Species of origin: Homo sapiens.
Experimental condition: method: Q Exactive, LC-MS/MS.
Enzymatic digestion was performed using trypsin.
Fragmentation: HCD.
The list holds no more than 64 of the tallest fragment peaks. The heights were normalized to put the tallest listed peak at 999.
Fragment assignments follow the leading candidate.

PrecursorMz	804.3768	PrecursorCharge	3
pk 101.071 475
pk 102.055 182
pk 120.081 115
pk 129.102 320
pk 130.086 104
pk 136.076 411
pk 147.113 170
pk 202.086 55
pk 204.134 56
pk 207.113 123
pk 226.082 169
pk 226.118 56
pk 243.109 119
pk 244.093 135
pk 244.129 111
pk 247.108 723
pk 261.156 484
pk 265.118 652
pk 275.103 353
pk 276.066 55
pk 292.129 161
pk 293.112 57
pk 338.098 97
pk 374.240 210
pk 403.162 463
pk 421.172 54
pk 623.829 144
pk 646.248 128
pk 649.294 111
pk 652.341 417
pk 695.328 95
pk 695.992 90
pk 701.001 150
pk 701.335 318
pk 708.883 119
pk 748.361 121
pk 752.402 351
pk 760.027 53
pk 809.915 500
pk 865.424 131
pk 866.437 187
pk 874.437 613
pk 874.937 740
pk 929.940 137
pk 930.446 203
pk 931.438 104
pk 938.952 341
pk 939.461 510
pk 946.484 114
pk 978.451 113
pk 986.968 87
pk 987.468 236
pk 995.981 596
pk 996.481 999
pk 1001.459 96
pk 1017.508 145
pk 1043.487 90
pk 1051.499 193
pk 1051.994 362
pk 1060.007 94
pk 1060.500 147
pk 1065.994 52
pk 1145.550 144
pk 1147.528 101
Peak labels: [(147.11, "y1 +K"), (261.16, "y2 +N"), (374.24, "y3 +I"), (649.29, "y5 +C[Carbamidomethyl]D"), (748.36, "y6 +V"), (623.83, "y11++"), (652.34, "y12++ +G"), (708.88, "y13++ +L"), (752.40, "y14++ +S"), (809.92, "y15++ +D"), (874.44, "y16++ +E"), (938.95, "y17++ +E"), (995.98, "y18++ +N"), (1060.01, "y19++ +Q"), (293.11, "b2 +EY"), (421.17, "b3 +Q"), (129.10, "y1-H2O"), (130.09, "y1-NH3"), (244.13, "y2-NH3"), (865.42, "y16-H2O++"), (929.94, "y17-H2O++"), (930.45, "y17-NH3++"), (986.97, "y18-H2O++"), (987.47, "y18-NH3++"), (1051.50, "y19-NH3++"), (275.10, "b2-H2O"), (403.16, "b3-H2O"), (646.25, "b5-H2O"), (102.06, "a1"), (265.12, "a2"), (226.08, "int NE-H2O"), (243.11, "int QN"), (244.09, "int NE"), (276.07, "int C[Carbamidomethyl]D"), (292.13, "int YQ"), (101.07, "imm Q"), (136.08, "imm Y"), (874.94, "y16++ M+1"), (939.46, "y17++ M+1"), (996.48, "y18++ M+1"), (1051.99, "y19-NH3++ M+1"), (1060.50, "y19++ M+1")]
Call: EYQNEEDSLGGSRVVVC[Carbamidomethyl]DINK
Reliability: 99%
Not ruled out: none close
Elemental formula: C99H159N29O39S | Monoisotopic mass: 2410.1071 Da | Intensity explained: 80% | Bond coverage: 14 of 20 | Source protein: 2-methoxy-6-polyprenyl-1,4-benzoquinol methylase, mitochondrial (COQ5, Q5HYK3) | Location: 154-174 | Stretches of unproven order: E1-Y2, G11-V15, C17-D18